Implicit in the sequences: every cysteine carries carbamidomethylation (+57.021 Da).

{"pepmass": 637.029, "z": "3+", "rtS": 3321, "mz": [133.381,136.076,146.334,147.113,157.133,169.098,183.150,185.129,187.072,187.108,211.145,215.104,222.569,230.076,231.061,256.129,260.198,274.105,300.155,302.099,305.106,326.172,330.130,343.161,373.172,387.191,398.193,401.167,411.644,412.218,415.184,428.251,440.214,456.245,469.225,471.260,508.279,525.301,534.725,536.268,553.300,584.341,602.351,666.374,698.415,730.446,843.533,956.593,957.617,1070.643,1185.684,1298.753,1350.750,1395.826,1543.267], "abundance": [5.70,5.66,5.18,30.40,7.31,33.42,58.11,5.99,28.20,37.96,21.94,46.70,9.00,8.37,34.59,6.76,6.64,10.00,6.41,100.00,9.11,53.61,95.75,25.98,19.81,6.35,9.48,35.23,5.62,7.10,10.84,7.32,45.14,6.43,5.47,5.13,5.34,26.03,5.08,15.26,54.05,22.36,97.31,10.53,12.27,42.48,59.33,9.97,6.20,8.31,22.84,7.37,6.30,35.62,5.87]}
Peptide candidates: {"VDDALPLDNIIKPSASLK": 0.99}
Modified residues: none | Monoisotopic mass: 1908.0568 Da | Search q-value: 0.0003 | Source protein: Pyrimidine 5'-nucleotidase (SMACR_01726, A0A8S9A1U0) | Taxon: Sordaria macrospora | Precursor neutral mass: 1908.065 Da
Peak assignments:
147.113 y1
157.133 int(AL-CO)
183.150 int(LP-CO)
185.129 int(AL)
187.072 int(DA)
187.108 a2
211.145 int(LP)
215.104 b2
230.076 int(DN)
231.061 int(DD)
256.129 int(PSA)
260.198 y2
300.155 int(DAL)
302.099 int(DDA)
326.172 int(PLD)
330.130 b3
343.161 int(LDN)
373.172 a4
401.167 b4
415.184 int(DDAL)
440.214 int(PLDN)
456.245 int(LDNI)
553.300 int(PLDNI)
584.341 y6-H2O
602.351 y6
698.415 y13++
730.446 y7
843.533 y8
1185.684 y11
1395.826 y13

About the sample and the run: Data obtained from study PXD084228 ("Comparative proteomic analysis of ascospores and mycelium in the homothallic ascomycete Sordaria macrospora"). The analysed material came from Sordaria macrospora. Sample conditions: genotype: wild type; medium: SWG medium. The digesting enzyme was trypsin. How were the spectra acquired? On Q Exactive HF, using HCD.